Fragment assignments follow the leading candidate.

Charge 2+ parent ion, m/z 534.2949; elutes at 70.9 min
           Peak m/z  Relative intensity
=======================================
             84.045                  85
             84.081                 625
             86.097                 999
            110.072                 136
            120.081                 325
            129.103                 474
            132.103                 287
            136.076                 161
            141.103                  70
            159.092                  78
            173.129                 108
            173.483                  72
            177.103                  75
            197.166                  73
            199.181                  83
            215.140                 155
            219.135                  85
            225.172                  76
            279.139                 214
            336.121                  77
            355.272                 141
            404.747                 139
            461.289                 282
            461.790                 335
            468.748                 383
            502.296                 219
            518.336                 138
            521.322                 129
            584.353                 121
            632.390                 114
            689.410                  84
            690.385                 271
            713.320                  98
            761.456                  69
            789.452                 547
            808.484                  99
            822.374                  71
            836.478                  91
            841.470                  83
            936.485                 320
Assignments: 84.081 imm K-NH3, 86.097 imm L/I, 132.103 y1, 136.076 imm Y, 215.140 y2-CH4SO, 279.139 y2, 336.121 internal YGD, 355.272 b3, 468.748 b8^2, 502.296 precursor-CH4SO^2, 518.336 b4, 690.385 b6, 713.320 y6, 761.456 a7, 789.452 b7, 936.485 b8
Matches: {"KLLYGDVM[+15.9949]L": "high, 99%"}
Modifications: oxidation on M8 | Calculated monoisotopic mass: 1066.5733 Da | Mass error: +1.9 ppm | Intensity explained: 59% | Backbone bonds with an ion: 5 of 8 | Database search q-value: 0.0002 | Order not fixed by the main ion series: K1-L3, G5-D6

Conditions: The biological source of the sample is Homo sapiens. Experimental condition: run type: fraction series; strain: SK-N-MC expressing HLA-A*02:01; material: cells; health: Ewing sarcoma; treatment: interferon gamma; dose: 100 IU/mL; time: 24 h; extract: HLA class I peptides (bb7.2 immunoprecipitation); fraction: 9. Undigested sample; no protease applied. Instrument = Orbitrap Fusion; fragmentation = HCD.